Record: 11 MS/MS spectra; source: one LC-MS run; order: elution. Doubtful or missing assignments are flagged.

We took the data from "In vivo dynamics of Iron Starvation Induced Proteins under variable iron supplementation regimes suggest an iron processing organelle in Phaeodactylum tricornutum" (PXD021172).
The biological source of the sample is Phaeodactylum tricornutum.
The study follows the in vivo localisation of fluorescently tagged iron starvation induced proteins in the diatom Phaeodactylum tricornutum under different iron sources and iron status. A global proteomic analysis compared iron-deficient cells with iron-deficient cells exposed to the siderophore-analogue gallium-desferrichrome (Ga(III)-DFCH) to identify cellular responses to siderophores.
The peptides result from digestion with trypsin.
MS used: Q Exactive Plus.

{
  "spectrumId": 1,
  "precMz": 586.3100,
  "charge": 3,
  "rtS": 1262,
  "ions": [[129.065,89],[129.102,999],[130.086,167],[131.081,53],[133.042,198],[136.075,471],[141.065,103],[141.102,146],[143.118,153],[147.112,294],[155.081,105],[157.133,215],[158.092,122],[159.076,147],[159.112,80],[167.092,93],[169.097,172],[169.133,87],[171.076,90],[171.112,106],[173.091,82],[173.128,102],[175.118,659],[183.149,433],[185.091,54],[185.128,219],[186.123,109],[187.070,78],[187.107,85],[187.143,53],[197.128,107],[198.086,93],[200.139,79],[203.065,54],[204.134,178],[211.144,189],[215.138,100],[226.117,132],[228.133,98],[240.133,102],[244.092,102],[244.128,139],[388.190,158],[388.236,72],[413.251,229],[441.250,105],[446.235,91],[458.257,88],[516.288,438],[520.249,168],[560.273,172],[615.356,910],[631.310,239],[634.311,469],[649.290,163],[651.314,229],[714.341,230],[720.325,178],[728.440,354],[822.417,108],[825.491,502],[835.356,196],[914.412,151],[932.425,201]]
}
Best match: IASKSED[Carbamidomethyl]GSPIVQNVR
Assignment confidence: 30%
Other contenders: IASKSE[Carbamidomethyl]DGSPIVQNVR, probability 30%; [Carbamidomethyl]-IASKSEDGSPIVQNVR, probability 5%; IASK[Carbamidomethyl]SEDGSPIVQNVR, probability 5%; other, probability 30%
Peak labels for the leading candidate: 157.133 -> a2; 158.092 -> y1-NH3; 175.118 -> y1; 185.128 -> b2; 413.251 -> y7 2+; 516.288 -> y4; 615.356 -> y5; 728.440 -> y6; 822.417 -> y15 2+; 825.491 -> y7; 914.412 -> b9-H2O; 932.425 -> b9

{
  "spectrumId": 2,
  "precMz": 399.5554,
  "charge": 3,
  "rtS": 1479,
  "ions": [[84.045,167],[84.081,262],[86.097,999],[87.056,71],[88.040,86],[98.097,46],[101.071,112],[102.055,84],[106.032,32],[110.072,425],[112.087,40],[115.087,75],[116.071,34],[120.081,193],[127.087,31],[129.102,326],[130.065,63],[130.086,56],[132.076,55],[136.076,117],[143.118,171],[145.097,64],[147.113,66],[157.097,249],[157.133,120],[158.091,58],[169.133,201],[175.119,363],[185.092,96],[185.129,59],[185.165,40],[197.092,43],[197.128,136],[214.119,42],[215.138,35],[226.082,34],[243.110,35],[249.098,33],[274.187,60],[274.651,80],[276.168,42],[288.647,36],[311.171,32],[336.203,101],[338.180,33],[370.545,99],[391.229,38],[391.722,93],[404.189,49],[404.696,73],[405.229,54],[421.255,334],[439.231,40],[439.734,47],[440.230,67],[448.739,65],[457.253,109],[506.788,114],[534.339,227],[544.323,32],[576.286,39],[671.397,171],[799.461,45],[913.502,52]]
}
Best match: SPVNQHIFVR
Assignment confidence: 99%
Precursor mass error: -1.5 ppm
Matched intensity: 66%
Peak labels: 84.045 -> imm(Q-NH3); 86.097 -> imm(L/I); 87.056 -> imm(N); 101.071 -> imm(Q); 110.072 -> imm(H); 112.087 -> imm(R-NH3); 120.081 -> imm(F); 157.097 -> a2; 158.091 -> y1-NH3; 169.133 -> int PV-CO; 175.119 -> y1; 185.092 -> b2; 197.128 -> int PV; 214.119 -> int VN; 243.110 -> int NQ; 274.187 -> y2; 311.171 -> int PVN; 336.203 -> y5 2+; 370.545 -> y9 3+; 391.722 -> y6-NH3 2+; 421.255 -> y3; 439.231 -> int PVNQ; 448.739 -> y7-NH3 2+; 457.253 -> y7 2+; 506.788 -> y8 2+; 534.339 -> y4; 576.286 -> int PVNQH; 671.397 -> y5; 799.461 -> y6; 913.502 -> y7

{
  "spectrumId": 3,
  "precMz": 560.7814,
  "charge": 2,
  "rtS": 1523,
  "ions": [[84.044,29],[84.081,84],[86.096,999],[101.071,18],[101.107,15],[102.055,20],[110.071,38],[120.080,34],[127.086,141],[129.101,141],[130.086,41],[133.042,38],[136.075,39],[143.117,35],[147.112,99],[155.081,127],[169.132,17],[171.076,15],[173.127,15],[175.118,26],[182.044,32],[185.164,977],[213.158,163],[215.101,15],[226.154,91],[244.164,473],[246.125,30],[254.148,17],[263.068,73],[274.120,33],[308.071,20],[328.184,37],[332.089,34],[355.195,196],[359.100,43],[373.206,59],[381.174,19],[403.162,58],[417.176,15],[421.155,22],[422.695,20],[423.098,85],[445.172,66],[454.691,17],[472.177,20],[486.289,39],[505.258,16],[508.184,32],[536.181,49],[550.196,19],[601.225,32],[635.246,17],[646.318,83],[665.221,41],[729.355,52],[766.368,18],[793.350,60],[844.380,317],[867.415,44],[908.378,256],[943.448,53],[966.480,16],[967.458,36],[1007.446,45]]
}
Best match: GPVTNFSEAAK
Assignment confidence: 50%
Other contenders: other, probability 50%
Peak labels: 84.044 -> imm(E-H2O); 84.081 -> imm(K-NH3); 101.107 -> imm(K); 102.055 -> imm(E); 120.080 -> imm(F); 127.086 -> a2; 129.101 -> y1-H2O; 130.086 -> y1-NH3; 147.112 -> y1; 155.081 -> b2; 226.154 -> a3; 254.148 -> b3; 355.195 -> b4; 505.258 -> y5; 766.368 -> y7; 867.415 -> y8; 966.480 -> y9

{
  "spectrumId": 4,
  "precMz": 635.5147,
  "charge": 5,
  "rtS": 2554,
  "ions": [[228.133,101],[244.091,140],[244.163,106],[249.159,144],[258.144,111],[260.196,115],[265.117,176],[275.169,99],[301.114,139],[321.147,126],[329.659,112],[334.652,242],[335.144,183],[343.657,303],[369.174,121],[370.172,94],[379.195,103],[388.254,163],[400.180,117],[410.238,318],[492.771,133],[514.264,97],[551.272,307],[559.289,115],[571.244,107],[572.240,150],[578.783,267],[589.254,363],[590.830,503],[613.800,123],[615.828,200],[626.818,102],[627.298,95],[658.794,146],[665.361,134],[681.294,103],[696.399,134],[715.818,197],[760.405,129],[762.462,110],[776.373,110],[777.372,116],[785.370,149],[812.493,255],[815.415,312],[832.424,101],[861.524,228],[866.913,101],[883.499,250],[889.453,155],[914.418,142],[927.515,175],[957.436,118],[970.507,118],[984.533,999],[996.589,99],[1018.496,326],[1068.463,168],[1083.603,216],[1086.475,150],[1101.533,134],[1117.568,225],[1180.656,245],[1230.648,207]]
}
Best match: KYLAHDELGEC[Carbamidomethyl]NIGDQVLVEEC[Carbamidomethyl]RPLSK as its M+1 isotope
Assignment confidence: 90%
Matched intensity: 25%
Peak labels: 301.114 -> int GDQ; 400.180 -> int NIGD; 514.264 -> b9 2+; 559.289 -> y9 2+; 578.783 -> b10 2+; 615.828 -> y10 2+; 658.794 -> b11 2+; 665.361 -> y11 2+; 715.818 -> b12 2+; 760.405 -> y6; 815.415 -> y14 2+; 889.453 -> y7; 970.507 -> b8; 1018.496 -> y8; 1117.568 -> y9; 1230.648 -> y10

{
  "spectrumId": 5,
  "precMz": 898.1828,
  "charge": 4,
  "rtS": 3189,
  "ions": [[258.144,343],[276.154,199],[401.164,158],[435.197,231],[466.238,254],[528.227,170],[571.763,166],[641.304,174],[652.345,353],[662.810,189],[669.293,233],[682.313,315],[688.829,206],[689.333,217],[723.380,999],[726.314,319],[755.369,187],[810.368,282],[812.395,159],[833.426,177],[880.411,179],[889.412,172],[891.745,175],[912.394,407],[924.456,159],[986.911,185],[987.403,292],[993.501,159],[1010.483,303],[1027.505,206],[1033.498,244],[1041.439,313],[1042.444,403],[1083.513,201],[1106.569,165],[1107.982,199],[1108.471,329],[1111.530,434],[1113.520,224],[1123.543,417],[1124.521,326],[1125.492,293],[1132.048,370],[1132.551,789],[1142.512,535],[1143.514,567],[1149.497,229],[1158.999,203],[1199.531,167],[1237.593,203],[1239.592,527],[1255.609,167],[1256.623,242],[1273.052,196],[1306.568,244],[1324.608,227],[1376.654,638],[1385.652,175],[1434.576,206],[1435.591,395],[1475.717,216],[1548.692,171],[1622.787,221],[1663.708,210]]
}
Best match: KGYGFVAPTSDNSPTAEEIFVHQTSIQSEGAYR as its M+3 isotope
Assignment confidence: 99%
Matched intensity: 45%
Peak labels: 401.164 -> int PTSD; 466.238 -> y4; 528.227 -> int PTAEE; 652.345 -> b6; 662.810 -> b13 2+; 682.313 -> y6; 688.829 -> y12 2+; 689.333 -> y12 2+ M+1; 723.380 -> b7; 810.368 -> y7; 889.412 -> y24 3+; 924.456 -> y16-NH3 2+; 1010.483 -> y9; 1083.513 -> y19 2+; 1111.530 -> y10; 1123.543 -> b11; 1132.048 -> y20 2+; 1132.551 -> y20 2+ M+1; 1237.593 -> b12; 1239.592 -> y11; 1324.608 -> b13; 1376.654 -> y12; 1475.717 -> y13; 1622.787 -> y14

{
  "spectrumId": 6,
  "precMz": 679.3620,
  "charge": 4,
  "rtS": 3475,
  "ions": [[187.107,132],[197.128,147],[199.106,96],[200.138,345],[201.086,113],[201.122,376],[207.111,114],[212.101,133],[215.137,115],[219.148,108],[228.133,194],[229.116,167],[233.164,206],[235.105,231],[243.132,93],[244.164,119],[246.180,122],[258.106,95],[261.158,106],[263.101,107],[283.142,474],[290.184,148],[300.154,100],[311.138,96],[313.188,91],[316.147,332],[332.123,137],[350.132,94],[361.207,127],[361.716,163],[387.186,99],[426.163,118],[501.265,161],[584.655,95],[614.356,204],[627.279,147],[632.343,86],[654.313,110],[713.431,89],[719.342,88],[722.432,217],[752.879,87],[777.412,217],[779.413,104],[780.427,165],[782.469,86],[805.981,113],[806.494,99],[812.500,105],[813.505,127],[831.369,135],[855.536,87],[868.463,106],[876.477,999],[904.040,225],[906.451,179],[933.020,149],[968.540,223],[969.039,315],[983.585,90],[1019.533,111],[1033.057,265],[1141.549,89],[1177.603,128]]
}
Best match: SLDFSVEAIPTRPGSIASYPHVTLR as its M+1 isotope
Assignment confidence: 90%
Matched intensity: 38%
Peak labels: 201.122 -> b2; 300.154 -> int VEA; 313.188 -> y5 2+; 316.147 -> b3; 332.123 -> int DFS-H2O; 350.132 -> int DFS; 361.716 -> y6 2+; 387.186 -> int SVEA; 584.655 -> y16 3+; 722.432 -> y6; 868.463 -> y7-NH3; 876.477 -> y16 2+; 906.451 -> b18-NH3 2+; 933.020 -> y17 2+; 968.540 -> y18 2+; 969.039 -> y18 2+ M+1; 1033.057 -> y19 2+

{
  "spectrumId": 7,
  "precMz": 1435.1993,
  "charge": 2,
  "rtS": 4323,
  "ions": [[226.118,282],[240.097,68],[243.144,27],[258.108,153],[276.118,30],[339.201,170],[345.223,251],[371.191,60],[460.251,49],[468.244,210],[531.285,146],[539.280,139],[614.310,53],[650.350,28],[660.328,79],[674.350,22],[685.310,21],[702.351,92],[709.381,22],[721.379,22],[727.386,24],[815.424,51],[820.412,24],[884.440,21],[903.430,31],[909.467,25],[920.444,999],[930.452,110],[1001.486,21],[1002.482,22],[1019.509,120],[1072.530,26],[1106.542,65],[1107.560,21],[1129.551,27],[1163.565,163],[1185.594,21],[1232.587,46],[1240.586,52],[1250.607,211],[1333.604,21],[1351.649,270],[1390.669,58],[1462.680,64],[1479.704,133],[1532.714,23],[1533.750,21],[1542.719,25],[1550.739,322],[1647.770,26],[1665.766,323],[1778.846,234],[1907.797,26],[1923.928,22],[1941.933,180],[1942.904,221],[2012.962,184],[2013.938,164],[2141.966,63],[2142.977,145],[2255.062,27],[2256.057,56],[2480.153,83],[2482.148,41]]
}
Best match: STSLPQLEAYLDAQTSGSVPYEADAVR as its M+1 isotope
Assignment confidence: 99%
Matched intensity: 84%
Peak labels: 226.118 -> int PQ; 258.108 -> b3-H2O; 276.118 -> b3; 339.201 -> int LPQ; 345.223 -> y3; 371.191 -> b4-H2O; 460.251 -> y4; 468.244 -> b5-H2O; 531.285 -> y5; 539.280 -> int PQLEA; 614.310 -> b6; 660.328 -> y6; 709.381 -> b7-H2O; 727.386 -> b7; 903.430 -> y8-NH3; 909.467 -> b9-H2O; 920.444 -> y8; 1001.486 -> y9-H2O; 1002.482 -> y9-NH3; 1019.509 -> y9; 1072.530 -> b10-H2O; 1106.542 -> y10; 1163.565 -> y11; 1185.594 -> b11-H2O; 1232.587 -> y12-H2O; 1240.586 -> y23 2+; 1250.607 -> y12; 1351.649 -> y13; 1462.680 -> y14-NH3; 1479.704 -> y14; 1532.714 -> y15-H2O; 1550.739 -> y15; 1647.770 -> y16-H2O; 1665.766 -> y16; 1778.846 -> y17; 1923.928 -> y18-H2O; 1941.933 -> y18; 2012.962 -> y19; 2141.966 -> y20; 2142.977 -> y20 M+1; 2255.062 -> y21; 2256.057 -> y21 M+1; 2480.153 -> y23

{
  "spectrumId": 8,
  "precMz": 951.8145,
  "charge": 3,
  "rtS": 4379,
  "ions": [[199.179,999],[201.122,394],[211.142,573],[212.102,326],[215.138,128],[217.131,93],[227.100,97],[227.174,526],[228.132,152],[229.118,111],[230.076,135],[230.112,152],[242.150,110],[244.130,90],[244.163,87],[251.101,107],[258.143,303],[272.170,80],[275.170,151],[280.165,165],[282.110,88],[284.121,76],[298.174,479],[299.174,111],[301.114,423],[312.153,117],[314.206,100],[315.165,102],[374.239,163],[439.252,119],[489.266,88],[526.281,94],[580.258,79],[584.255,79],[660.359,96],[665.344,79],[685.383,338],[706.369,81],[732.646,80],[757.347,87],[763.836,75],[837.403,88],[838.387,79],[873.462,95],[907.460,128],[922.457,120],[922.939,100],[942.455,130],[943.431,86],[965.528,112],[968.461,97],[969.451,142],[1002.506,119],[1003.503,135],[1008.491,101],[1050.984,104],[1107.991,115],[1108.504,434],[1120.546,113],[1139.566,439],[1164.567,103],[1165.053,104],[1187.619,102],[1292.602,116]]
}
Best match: LISPLIDYFDYEEIHETSPVDVQK as its M+3 isotope
Assignment confidence: 90%
Matched intensity: 41%
Peak labels: 199.179 -> a2; 227.174 -> b2; 258.143 -> y2-NH3; 275.170 -> y2; 280.165 -> int ISP-H2O; 298.174 -> int ISP; 312.153 -> int PVD; 314.206 -> b3; 374.239 -> y3; 439.252 -> int PLID; 489.266 -> y4; 685.383 -> y6; 837.403 -> y14 2+; 873.462 -> y8; 968.461 -> y16 2+; 1002.506 -> y9; 1003.503 -> y9 M+1; 1139.566 -> y10

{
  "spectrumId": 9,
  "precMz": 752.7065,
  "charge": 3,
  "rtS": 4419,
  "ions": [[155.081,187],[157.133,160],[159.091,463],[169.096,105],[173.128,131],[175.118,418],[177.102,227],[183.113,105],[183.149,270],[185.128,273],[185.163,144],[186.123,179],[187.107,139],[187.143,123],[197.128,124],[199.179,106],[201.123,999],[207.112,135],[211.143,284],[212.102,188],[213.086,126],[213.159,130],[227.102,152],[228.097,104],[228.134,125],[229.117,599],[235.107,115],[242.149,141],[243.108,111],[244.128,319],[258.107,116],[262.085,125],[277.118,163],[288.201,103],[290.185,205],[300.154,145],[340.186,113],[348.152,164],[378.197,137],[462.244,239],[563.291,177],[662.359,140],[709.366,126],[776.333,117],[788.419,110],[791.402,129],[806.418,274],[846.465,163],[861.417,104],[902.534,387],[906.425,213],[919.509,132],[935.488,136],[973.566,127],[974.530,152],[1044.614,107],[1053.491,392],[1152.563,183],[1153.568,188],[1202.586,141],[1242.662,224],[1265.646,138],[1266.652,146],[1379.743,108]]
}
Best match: QEWPHNWPNFITDLVGSSK as its M+1 isotope
Assignment confidence: 45%
Other contenders: IGSSIEFDWC[Carbamidomethyl]GVSC[Carbamidomethyl]IRTLR, probability 5%; other, probability 50%
Peak labels for the leading candidate: 159.091 -> imm(W); 258.107 -> b2; 378.197 -> y4; 788.419 -> y8-H2O; 806.418 -> y8; 919.509 -> y9

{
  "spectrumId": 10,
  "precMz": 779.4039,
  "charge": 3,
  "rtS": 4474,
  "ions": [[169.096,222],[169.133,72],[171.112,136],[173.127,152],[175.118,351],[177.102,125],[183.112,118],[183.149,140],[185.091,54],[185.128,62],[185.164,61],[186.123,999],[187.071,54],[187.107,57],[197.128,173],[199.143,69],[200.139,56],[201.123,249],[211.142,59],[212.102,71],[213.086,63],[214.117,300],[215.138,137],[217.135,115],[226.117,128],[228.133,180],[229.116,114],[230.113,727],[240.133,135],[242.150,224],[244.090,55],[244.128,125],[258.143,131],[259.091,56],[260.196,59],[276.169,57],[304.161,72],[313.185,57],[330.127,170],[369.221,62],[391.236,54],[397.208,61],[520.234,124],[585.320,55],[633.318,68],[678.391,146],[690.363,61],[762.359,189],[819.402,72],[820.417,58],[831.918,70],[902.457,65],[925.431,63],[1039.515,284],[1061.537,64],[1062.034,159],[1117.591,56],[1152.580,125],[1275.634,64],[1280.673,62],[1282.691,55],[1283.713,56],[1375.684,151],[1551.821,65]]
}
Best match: NVEEAIQAAEKIGYEEGLMIK as its M+1 isotope
Assignment confidence: 80%
Other contenders: other, probability 20%
Peak labels: 186.123 -> a2; 214.117 -> b2; 260.196 -> y2; 313.185 -> int AIQ; 330.127 -> int EEA; 391.236 -> y3; 831.918 -> y15-NH3 2+; 1039.515 -> y9; 1061.537 -> y19 2+; 1062.034 -> y19 2+ M+1; 1152.580 -> y10; 1280.673 -> y11; 1551.821 -> y14

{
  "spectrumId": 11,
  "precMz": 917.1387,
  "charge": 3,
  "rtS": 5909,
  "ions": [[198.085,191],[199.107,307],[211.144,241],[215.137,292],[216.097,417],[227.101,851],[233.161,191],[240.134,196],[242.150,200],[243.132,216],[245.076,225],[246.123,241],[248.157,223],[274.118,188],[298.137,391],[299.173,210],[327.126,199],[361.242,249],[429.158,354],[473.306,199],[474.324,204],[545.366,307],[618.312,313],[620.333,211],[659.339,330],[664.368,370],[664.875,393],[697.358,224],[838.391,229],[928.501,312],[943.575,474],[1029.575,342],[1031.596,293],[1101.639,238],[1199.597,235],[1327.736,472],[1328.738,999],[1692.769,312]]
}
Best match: NTELGVTWLEDYPEASGDLLALLTK as its M+1 isotope
Assignment confidence: 90%
Matched intensity: 43%
Peak labels: 198.085 -> b2-H2O; 216.097 -> b2; 248.157 -> y2; 298.137 -> int PEA; 327.126 -> b3-H2O; 361.242 -> y3; 474.324 -> y4; 545.366 -> y5; 664.368 -> y13 2+; 664.875 -> y13 2+ M+1; 943.575 -> y9; 1101.639 -> y11; 1327.736 -> y13; 1328.738 -> y13 M+1